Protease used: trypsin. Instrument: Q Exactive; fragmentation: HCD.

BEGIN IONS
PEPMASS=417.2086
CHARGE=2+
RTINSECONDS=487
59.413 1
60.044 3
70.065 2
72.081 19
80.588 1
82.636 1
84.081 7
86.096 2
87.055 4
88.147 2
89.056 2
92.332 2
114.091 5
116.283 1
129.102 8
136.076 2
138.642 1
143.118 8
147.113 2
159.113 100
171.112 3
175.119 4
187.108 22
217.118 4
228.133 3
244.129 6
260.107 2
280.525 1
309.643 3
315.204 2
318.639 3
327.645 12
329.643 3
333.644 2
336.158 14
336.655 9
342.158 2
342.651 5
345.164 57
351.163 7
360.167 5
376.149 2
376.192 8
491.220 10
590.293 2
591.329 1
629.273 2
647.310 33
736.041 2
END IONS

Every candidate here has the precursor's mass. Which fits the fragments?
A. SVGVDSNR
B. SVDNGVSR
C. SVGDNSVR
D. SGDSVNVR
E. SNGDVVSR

A, sequence SVGVDSNR. Matched b and y ion counts: 7 for A, 3 for B, 5 for C, 1 for D and 1 for E.

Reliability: confident
Fragment ions:
| m/z | ion |
|---|---|
| 60.04 | a1 |
| 72.08 | immonium V |
| 87.06 | immonium N |
| 159.11 | a2 |
| 175.12 | y1 |
| 187.11 | b2 |
| 244.13 | b3 |
| 376.19 | y3 |
| 491.22 | y4 |
| 590.29 | y5 |
| 647.31 | y6 |